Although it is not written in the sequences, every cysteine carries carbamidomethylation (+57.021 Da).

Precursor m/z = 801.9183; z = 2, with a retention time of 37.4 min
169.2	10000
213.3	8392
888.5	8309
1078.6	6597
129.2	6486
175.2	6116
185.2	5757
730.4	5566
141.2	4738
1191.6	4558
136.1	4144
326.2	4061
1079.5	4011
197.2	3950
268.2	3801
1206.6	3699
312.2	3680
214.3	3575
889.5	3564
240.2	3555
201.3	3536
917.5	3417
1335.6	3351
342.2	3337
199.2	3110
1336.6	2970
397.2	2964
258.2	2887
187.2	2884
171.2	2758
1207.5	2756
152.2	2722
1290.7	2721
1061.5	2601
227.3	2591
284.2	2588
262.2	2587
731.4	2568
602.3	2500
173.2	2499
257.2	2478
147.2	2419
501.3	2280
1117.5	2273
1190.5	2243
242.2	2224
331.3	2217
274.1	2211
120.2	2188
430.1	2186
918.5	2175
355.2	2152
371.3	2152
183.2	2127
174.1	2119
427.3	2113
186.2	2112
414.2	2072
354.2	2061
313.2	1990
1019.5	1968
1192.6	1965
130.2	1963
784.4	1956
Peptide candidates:
1) APVEQW(kyn)SAGATGLGVR | fairly high, 90%
Molecular formula: C69H111N21O23; Bond coverage: 11 of 15; Protein's organism: Escherichia coli
Assignments: y_1 (175.2) | y_2 (274.1) | y_3 (331.3) | y_5 (501.3) | y_6 (602.3) | y_8 (730.4) | y_10 (888.5) | y_11 (1078.6) | y_12 (1206.6) | y_13 (1335.6) | b_2 (169.2) | b_3 (268.2) | b_4 (397.2) | y_2-NH3 (257.2) | y_4-NH3 (427.3) | y_11-NH3 (1061.5) | b_7-H2O (784.4) | a_2 (141.2) | a_3 (240.2) | y_8 isotope (731.4) | y_10 isotope (889.5) | y_11 isotope (1079.5) | y_12 isotope (1207.5) | y_13 isotope (1336.6)

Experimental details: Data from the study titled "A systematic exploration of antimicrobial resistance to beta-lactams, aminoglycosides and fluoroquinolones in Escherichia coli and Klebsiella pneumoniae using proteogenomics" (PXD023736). The sample under study is from Escherichia coli. Proteins were cut into peptides with trypsin. Mass spectrometer: Orbitrap Fusion Lumos. Fragmentation method: HCD. Fragment masses are of low resolution, good to about 0.5 m/z.